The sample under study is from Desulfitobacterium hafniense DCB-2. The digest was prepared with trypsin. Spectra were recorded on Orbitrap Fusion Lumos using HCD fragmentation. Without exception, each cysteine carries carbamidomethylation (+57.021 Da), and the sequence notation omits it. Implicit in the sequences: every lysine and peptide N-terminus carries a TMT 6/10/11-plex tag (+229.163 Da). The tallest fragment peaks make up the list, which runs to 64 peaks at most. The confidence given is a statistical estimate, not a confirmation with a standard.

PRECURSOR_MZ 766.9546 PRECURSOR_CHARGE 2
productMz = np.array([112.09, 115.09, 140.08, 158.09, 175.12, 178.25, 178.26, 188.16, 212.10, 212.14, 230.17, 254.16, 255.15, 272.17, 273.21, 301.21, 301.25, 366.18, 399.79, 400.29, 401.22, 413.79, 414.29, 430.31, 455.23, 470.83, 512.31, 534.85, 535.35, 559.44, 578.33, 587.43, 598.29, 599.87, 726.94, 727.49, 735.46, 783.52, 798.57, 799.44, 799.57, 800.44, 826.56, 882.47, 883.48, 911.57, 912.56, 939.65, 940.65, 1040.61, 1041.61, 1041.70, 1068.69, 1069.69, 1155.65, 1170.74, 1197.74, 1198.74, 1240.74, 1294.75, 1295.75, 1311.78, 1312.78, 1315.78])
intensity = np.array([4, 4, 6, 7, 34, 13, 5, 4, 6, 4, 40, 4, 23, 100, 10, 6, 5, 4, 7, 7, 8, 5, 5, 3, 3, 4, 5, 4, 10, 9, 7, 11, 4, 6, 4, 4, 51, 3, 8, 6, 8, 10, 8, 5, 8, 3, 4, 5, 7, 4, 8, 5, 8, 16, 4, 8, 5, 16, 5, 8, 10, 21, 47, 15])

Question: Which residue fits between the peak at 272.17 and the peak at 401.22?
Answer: Taking the difference yields 129.05, in agreement with glutamate (E), residue mass 129.04.

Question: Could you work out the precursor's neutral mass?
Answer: (m/z − 1.00728) × 2 = 1531.895 Da.

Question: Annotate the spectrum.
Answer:
112.09	imm(R-NH3)
158.09	y1-NH3
175.12	y1
230.17	cleaved tag
254.16	y2-H2O
255.15	y2-NH3
272.17	y2
401.22	y3
559.44	a1
587.43	b1
727.49	b3-CH4SO
799.44	y7
826.56	b4-CH4SO
882.47	y8-CH4SO
939.65	b5-CH4SO
1068.69	b6-CH4SO
1197.74	b7-CH4SO

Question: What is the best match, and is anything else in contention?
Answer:
* KM(ox)GVIEEPR, probability 0.99

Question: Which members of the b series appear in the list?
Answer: b1.

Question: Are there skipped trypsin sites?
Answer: 1 missed: after K1.